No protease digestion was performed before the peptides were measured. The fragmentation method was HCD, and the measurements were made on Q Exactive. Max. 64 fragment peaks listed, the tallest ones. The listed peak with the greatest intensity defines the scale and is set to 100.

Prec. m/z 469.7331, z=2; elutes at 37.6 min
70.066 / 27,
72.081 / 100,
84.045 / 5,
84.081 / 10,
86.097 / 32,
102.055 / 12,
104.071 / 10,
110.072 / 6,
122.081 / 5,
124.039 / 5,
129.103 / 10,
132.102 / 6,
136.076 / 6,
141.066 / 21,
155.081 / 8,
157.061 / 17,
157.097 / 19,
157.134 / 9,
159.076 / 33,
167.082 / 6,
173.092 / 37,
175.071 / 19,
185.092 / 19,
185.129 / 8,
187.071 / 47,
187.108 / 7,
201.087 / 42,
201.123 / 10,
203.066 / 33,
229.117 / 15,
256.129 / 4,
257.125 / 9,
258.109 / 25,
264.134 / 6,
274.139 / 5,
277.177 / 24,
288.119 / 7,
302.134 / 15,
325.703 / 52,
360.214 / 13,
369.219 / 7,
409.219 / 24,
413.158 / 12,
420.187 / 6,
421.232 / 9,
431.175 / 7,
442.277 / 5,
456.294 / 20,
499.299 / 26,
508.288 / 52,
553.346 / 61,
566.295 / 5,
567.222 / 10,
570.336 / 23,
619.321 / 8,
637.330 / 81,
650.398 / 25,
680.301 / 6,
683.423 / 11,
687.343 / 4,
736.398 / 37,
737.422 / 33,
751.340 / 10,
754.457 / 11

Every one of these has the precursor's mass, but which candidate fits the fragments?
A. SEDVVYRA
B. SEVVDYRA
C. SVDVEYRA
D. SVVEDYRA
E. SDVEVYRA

The answer is E, SDVEVYRA.

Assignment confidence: 98%
Fragment matches: y3+ (409.219), y4+ (508.288), y5+ (637.330), y6+ (736.398), b2+ (203.066), b3+ (302.134), b4+ (431.175), y5-H2O+ (619.321), a2+ (175.071), a3+ (274.139), immonium V (72.081), immonium E-H2O (84.045), immonium E (102.055), immonium Y (136.076)